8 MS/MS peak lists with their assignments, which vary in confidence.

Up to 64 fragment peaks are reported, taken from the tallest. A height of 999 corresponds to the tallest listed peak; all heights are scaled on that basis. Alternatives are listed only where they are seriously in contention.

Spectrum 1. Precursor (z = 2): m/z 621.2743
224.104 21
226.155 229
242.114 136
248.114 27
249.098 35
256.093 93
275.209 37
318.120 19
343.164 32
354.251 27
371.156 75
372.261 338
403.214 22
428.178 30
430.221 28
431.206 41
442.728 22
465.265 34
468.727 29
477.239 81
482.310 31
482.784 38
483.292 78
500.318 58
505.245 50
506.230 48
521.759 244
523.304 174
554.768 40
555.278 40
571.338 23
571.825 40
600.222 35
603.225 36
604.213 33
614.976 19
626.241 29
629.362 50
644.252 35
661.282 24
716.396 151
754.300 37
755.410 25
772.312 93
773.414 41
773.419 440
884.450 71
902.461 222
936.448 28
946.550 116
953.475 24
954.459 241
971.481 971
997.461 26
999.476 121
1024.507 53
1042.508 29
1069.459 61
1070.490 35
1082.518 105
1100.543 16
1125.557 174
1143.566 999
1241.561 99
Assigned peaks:
| m/z | ion |
|---|---|
| 275.209 | y2 |
| 372.261 | y3 |
| 500.318 | y4 |
| 629.362 | y5 |
| 716.396 | y6 |
| 773.414 | y7 |
| 902.461 | y8 |
| 1069.459 | y9 |
| 354.251 | y3-H2O |
| 482.310 | y4-H2O |
| 483.292 | y4-NH3 |
| 755.410 | y7-H2O |
| 884.450 | y8-H2O |
| 442.728 | y8-H2O(2+) |
| 971.481 | y9-H3PO4 |
| 521.759 | y10-H3PO4(2+) |
| 242.114 | b3-H3PO4 |
| 371.156 | b4-H3PO4 |
| 428.178 | b5-H3PO4 |
| 644.252 | b7-H3PO4 |
| 772.312 | b8-H3PO4 |
| 997.461 | b10-H3PO4 |
| 226.155 | internal-PK |
Candidate peptides:
#1 TAS(+79.97)EGSEQPKK, 0.99

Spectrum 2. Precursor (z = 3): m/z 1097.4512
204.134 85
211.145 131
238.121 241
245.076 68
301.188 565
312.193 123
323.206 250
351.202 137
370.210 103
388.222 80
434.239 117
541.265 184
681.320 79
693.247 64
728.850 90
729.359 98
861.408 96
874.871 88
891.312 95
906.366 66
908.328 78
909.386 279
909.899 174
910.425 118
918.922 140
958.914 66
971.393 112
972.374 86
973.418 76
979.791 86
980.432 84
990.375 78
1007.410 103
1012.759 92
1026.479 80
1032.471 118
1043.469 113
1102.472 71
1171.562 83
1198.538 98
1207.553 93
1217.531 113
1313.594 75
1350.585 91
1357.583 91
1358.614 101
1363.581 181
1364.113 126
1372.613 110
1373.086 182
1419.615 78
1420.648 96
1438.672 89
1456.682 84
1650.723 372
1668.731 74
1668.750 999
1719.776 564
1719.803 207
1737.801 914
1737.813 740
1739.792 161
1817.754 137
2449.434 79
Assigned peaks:
| m/z | ion |
|---|---|
| 204.134 | y2 |
| 301.188 | y3 |
| 388.222 | y4 |
| 1043.469 | y9 |
| 1171.562 | y10 |
| 1456.682 | y13 |
| 728.850 | y13(2+) |
| 370.210 | y4-H2O |
| 910.425 | y8-H2O |
| 1438.672 | y13-H2O |
| 1737.801 | y16-H3PO4 |
| 1817.754 | y16-H2O |
| 909.386 | y16-H2O(2+) |
| 918.922 | y17-H3PO4(2+) |
| 958.914 | y17-H2O(2+) |
| 1032.471 | y18-H2O(2+) |
| 1207.553 | y22-H3PO4(2+) |
| 1372.613 | y25-H3PO4(2+) |
| 238.121 | b3-H3PO4 |
| 351.202 | b4-H3PO4 |
| 681.320 | b7-H3PO4 |
| 1357.583 | b13-H3PO4 |
| 312.193 | internal-PIT |
| 541.265 | internal-PITND |
Candidate peptides:
#1 AS(+79.97)PITNDGEDEFVPS(+79.97)DGLDKDEYTFSPGK, 0.85

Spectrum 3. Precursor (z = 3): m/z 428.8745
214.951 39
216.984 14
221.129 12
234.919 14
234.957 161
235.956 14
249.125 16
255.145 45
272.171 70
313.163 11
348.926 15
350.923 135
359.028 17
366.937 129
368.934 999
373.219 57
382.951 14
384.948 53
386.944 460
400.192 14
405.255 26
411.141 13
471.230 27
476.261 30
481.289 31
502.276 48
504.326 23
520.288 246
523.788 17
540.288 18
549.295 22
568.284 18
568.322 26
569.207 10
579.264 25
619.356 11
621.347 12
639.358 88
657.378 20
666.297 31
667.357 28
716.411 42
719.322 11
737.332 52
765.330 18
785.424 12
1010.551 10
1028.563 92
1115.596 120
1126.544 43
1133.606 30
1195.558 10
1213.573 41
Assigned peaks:
| m/z | ion |
|---|---|
| 272.171 | y2 |
| 373.219 | y3 |
| 520.288 | y4 |
| 619.356 | y5 |
| 716.411 | y6 |
| 1126.544 | y9 |
| 1213.573 | y10 |
| 569.207 | b5 |
| 765.330 | b7 |
| 255.145 | y2-NH3 |
| 502.276 | y4-H2O |
| 785.424 | y7-H3PO4 |
| 1028.563 | y9-H3PO4 |
| 1115.596 | y10-H3PO4 |
| 1195.558 | y10-H2O |
| 471.230 | b5-H3PO4 |
| 568.284 | b6-H3PO4 |
| 667.357 | b7-H3PO4 |
| 737.332 | a7 |
| 411.141 | internal-SRS(+79.97) |
Candidate peptides:
#1 ASSRS(+79.97)PVFTPR, 0.45
#2 AS(+79.97)SRSPVFTPR, 0.35
#3 ASS(+79.97)RSPVFTPR, 0.20

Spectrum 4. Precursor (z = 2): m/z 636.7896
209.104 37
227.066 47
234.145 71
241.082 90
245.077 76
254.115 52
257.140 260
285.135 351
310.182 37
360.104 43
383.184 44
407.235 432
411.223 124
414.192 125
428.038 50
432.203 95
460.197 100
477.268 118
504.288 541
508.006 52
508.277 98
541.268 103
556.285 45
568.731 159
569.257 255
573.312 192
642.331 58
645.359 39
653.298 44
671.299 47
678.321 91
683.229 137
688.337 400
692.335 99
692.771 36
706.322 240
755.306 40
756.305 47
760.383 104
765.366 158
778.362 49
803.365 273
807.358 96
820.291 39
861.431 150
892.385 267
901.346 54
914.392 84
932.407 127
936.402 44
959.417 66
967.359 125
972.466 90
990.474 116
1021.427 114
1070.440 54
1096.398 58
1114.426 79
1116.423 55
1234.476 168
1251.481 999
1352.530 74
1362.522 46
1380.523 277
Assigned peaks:
| m/z | ion |
|---|---|
| 234.145 | y2 |
| 477.268 | y5 |
| 959.417 | y9 |
| 645.359 | y7-H3PO4 |
| 760.383 | y8-H3PO4 |
| 861.431 | y9-H3PO4 |
| 990.474 | y10-H3PO4 |
| 1070.440 | y10-H2O |
| 1021.427 | b10-H2O |
Candidate peptides:
#1 ALETDS(+79.97)VSGVSK, 0.75
#2 ALET(+79.97)DSVSGVSK, 0.15

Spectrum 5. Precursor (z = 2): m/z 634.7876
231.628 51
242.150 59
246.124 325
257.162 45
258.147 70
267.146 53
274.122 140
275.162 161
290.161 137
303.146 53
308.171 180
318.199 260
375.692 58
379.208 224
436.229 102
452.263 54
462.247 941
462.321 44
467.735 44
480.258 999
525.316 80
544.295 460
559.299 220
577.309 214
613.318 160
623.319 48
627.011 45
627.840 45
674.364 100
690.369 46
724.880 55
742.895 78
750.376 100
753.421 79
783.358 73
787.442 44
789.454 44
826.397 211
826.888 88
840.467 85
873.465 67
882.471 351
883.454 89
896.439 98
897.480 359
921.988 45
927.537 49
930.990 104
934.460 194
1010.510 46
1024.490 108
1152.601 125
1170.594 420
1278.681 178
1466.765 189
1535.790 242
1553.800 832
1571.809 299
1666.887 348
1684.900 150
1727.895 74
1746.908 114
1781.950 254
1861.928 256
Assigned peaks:
| m/z | ion |
|---|---|
| 525.316 | y4 |
| 753.421 | y6 |
| 840.467 | y7 |
| 897.480 | y8 |
| 257.162 | y2-H2O |
| 258.147 | y2-NH3 |
| 623.319 | y5-NH3 |
| 274.122 | b3-H3PO4 |
| 896.439 | b9-H3PO4 |
| 1024.490 | b10-H3PO4 |
Candidate peptides:
#1 GS(+79.97)FGSIDHLQK, 0.90

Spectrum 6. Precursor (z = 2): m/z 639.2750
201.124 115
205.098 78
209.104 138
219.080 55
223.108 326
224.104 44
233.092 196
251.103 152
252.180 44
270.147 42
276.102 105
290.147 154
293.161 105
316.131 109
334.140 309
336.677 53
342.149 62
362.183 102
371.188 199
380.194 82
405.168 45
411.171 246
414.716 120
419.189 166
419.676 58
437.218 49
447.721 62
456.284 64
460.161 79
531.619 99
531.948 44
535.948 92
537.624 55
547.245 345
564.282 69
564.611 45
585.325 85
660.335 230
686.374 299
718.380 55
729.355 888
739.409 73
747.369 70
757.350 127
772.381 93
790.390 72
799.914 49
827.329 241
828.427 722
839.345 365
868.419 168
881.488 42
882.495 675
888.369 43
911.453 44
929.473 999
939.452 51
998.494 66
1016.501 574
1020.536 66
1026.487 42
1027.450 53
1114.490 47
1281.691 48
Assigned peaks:
| m/z | ion |
|---|---|
| 290.147 | y2 |
| 419.189 | y3 |
| 547.245 | y4 |
| 660.335 | y5 |
| 827.329 | y6 |
| 1027.450 | y8 |
| 1114.490 | y9 |
| 251.103 | b2 |
| 729.355 | y6-H3PO4 |
| 405.168 | y6-H2O(2+) |
| 828.427 | y7-H3PO4 |
| 414.716 | y7-H3PO4(2+) |
| 929.473 | y8-H3PO4 |
| 1016.501 | y9-H3PO4 |
| 233.092 | b2-H2O |
| 334.140 | b3-H2O |
| 223.108 | a2 |
| 201.124 | internal-TV |
Candidate peptides:
#1 YSTVS(+79.97)LQEDR, 0.99

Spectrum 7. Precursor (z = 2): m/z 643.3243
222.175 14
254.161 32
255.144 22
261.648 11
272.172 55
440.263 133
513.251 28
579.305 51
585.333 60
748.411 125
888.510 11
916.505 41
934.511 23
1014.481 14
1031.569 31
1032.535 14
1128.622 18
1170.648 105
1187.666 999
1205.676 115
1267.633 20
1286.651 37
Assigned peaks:
| m/z | ion |
|---|---|
| 272.172 | y2 |
| 440.263 | y4 |
| 254.161 | b2 |
| 1014.481 | b10 |
| 255.144 | y2-NH3 |
| 934.511 | y10-H3PO4 |
| 1031.569 | y11-H3PO4 |
| 748.411 | b8-H3PO4 |
| 916.505 | b10-H3PO4 |
Candidate peptides:
#1 RPGAPSLS(+79.97)PAPR, 0.50
#2 RPGAPS(+79.97)LSPAPR, 0.40

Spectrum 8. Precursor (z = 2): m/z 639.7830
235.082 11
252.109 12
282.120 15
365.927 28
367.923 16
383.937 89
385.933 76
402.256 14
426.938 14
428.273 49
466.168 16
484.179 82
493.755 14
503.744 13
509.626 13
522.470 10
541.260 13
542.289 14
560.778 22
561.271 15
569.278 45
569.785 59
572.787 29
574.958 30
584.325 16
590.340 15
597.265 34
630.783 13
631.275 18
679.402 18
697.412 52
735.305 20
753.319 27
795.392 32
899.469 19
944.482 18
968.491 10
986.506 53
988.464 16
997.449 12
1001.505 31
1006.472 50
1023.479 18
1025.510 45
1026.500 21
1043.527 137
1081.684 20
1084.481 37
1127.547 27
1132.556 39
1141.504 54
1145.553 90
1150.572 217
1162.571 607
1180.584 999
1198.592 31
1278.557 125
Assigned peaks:
| m/z | ion |
|---|---|
| 428.273 | y3 |
| 795.392 | y6 |
| 997.449 | y8 |
| 1084.481 | y9 |
| 1141.504 | y10 |
| 282.120 | b3 |
| 484.179 | b5 |
| 597.265 | b6 |
| 584.325 | y5-H3PO4 |
| 697.412 | y6-H3PO4 |
| 899.469 | y8-H3PO4 |
| 986.506 | y9-H3PO4 |
| 493.755 | y9-H3PO4(2+) |
| 1043.527 | y10-H3PO4 |
| 466.168 | b5-H2O |
| 753.319 | b8-H3PO4 |
| 1006.472 | b10-H3PO4 |
| 503.744 | b10-H3PO4(2+) |
| 630.783 | precursor-H2O(2+) |
| 631.275 | precursor-NH3(2+) |
| 1278.557 | precursor |
Candidate peptides:
#1 HGSSDISS(+79.97)PRR, 0.80
#2 HGSSDIS(+79.97)SPRR, 0.20

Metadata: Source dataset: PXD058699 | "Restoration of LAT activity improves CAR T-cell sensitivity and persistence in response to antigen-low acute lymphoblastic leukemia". The sample was taken from Homo sapiens. SDS/TCEP lysis, SP3 digestion with Lys-C/trypsin, TiO2 then Fe-NTA phosphopeptide enrichment, high-pH C18 fractionation into 12 concatenated fractions; SILAC (light/medium/heavy) analysed on Q Exactive HF-X. Protease used: trypsin. The spectra were recorded on Q Exactive HF-X. These are deconvoluted peaks, so an ion of higher charge, the precursor included, can appear at its 1+ m/z.